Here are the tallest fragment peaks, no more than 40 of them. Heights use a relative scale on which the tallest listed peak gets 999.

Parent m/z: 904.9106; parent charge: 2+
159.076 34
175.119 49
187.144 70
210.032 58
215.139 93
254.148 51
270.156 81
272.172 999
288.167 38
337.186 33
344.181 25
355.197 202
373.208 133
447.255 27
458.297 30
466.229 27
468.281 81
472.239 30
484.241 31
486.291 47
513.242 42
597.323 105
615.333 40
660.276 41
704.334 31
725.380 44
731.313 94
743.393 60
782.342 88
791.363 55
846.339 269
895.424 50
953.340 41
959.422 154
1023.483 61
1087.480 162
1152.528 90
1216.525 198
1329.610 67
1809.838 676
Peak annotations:
175.119	y1 +R
288.167	y2 +P[Oxidation]
953.340	y8
159.076	b2 +TG
373.208	b4 +LT
486.291	b5 +L
615.333	b6 +E
743.393	b7 +Q
270.156	y2-18
254.148	b3-18
355.197	b4-18
468.281	b5-18
597.323	b6-18
725.380	b7-18
458.297	a5
344.181	int TLE
472.239	int TLEQ
Peptide: TGLTLEQIDAM[Oxidation]GC[Carbamidomethyl]DP[Oxidation]R
Confidence: 55%
Neutral mass: 1807.807 Da

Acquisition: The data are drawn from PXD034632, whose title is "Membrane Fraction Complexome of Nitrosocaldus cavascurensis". The material is from Candidatus Nitrosocaldus cavascurensis. The study investigates the subunit composition of the archaeal ammonia monooxygenase (AMO) complex using blue-native PAGE complexome profiling of membrane protein complexes. This dataset covers the thermophilic ammonia-oxidizing archaeon Nitrosocaldus cavascurensis, grown as a bioreactor batch culture; selected gel bands from one membrane preparation were analysed by mass spectrometry. Conditions of this sample: material: cell membrane fraction; medium: freshwater medium with 1 mM ammonium chloride and 1 mM pyruvate; setting: bioreactor batch culture at 68 °C, pH 7.0; extract: n-dodecyl-beta-D-maltoside solubilized membrane proteins, blue-native PAGE gel bands. Peptides were generated by digestion with trypsin. Note that the instrument was Q Exactive HF. Fragment m/z values are singly charged equivalents where a charge could be assigned, and as recorded otherwise.